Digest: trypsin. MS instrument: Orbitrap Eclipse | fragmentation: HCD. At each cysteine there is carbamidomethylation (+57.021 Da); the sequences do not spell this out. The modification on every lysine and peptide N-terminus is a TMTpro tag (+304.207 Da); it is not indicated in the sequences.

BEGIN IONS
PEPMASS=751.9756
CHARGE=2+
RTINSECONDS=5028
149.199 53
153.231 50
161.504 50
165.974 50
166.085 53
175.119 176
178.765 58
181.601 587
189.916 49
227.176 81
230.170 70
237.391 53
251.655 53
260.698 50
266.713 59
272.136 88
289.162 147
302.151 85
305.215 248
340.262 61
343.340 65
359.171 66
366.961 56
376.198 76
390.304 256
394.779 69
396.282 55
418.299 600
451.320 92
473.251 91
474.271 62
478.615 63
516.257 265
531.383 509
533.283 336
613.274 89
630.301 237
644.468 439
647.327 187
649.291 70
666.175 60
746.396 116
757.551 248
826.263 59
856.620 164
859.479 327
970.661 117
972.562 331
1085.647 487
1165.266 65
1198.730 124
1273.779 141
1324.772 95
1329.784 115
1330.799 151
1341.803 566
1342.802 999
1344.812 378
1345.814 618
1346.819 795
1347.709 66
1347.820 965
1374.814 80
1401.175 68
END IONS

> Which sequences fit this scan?
LLILVNPFGGR (0.99)

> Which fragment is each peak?
- 418.299: b1
- 531.383: b2
- 1085.647: y10
- 644.468: b3
- 533.283: y5
- 972.562: y9
- 859.479: y8
- 516.257: y5-NH3
- 390.304: a1
- 305.215: whole tag
- 757.551: b4
- 630.301: y6-NH3
- 647.327: y6
- 175.119: y1
- 856.620: b5
- 289.162: y3
- 970.661: b6
- 746.396: y7
- 272.136: y3-NH3
- 302.151: int(PFG)
- 359.171: int(NPF)
- 340.262: int(LIL)

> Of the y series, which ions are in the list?
y1, y3, y5, y6, y7, y8, y9 and y10.